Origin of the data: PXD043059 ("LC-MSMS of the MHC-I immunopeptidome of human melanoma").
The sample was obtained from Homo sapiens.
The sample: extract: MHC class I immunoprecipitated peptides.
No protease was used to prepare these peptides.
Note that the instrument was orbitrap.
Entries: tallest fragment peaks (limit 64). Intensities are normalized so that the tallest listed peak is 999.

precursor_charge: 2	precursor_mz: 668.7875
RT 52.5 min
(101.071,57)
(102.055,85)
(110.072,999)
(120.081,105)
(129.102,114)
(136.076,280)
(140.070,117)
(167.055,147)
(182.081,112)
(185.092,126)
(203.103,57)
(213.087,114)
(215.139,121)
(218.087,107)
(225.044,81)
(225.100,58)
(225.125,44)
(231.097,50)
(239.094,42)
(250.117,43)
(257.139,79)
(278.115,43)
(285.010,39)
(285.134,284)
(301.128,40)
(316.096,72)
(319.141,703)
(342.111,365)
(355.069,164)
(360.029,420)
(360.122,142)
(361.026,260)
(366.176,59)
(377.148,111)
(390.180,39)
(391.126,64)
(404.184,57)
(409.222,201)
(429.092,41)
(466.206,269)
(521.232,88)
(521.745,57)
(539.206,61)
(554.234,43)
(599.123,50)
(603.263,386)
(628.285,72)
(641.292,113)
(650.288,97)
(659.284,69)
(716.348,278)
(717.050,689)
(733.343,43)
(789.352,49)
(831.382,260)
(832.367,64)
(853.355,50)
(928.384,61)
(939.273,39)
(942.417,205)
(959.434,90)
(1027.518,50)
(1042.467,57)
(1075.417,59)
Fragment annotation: 101.071 -> imm. Q | 102.055 -> a1 | 110.072 -> imm. H | 120.081 -> imm. F | 136.076 -> imm. Y | 182.081 -> y1 | 203.103 -> a2 | 213.087 -> b2-H2O | 231.097 -> b2 | 257.139 -> int. HF-CO | 285.134 -> int. HF | 301.128 -> y2-H2O | 319.141 -> y2 | 360.122 -> b3-H2O | 366.176 -> int. DIH | 377.148 -> int. TM[Oxidation]Q | 391.126 -> int. M[Oxidation]QD | 466.206 -> y3 | 603.263 -> y4 | 716.348 -> y5 | 831.382 -> y6 | 853.355 -> b7-H2O | 942.417 -> y7-NH3 | 959.434 -> y7 | 1042.467 -> y8-CH4SO
Best candidate: ETM[Oxidation]QDIHFHY (prob. 99%)
Mods: oxidation on M3
Theoretical neutral mass: 1335.5554 Da
Species: Homo sapiens
Observed mass: 1335.560 Da